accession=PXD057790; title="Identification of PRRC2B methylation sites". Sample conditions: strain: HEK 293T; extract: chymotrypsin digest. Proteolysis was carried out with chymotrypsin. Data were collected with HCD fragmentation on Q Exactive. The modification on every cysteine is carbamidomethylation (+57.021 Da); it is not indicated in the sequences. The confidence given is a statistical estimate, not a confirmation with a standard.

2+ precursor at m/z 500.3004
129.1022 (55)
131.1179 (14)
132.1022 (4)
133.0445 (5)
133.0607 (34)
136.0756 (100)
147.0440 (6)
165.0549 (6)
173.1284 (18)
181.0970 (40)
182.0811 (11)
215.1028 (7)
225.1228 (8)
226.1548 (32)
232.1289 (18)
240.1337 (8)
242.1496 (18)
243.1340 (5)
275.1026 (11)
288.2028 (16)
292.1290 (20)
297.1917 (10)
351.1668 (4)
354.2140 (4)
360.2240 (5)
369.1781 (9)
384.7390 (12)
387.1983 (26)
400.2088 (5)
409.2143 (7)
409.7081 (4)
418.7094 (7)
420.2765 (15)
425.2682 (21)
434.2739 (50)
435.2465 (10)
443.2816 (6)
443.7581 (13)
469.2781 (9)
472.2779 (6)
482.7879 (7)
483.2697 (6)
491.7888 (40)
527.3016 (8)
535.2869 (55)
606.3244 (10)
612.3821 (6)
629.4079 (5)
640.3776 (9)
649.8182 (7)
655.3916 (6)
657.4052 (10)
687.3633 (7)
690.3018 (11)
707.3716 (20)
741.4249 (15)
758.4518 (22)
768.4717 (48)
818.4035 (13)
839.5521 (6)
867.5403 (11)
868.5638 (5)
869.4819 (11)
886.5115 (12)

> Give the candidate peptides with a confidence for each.
#1 LQERIKVN | 0.99

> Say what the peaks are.
- 133.0607: y1
- 215.1028: y2-17
- 225.1228: b2-17
- 232.1289: y2
- 242.1496: b2
- 360.2240: y3
- 384.7390: b6^2
- 425.2682: b7-18^2
- 434.2739: b7^2
- 435.2465: y7-17^2
- 443.7581: y7^2
- 491.7888: prec-17^2
- 612.3821: y5-17
- 629.4079: y5
- 640.3776: b5
- 741.4249: y6-17
- 758.4518: y6
- 768.4717: b6
- 867.5403: b7
- 869.4819: y7-17
- 886.5115: y7

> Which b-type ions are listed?
b2, b5, b6 and b7.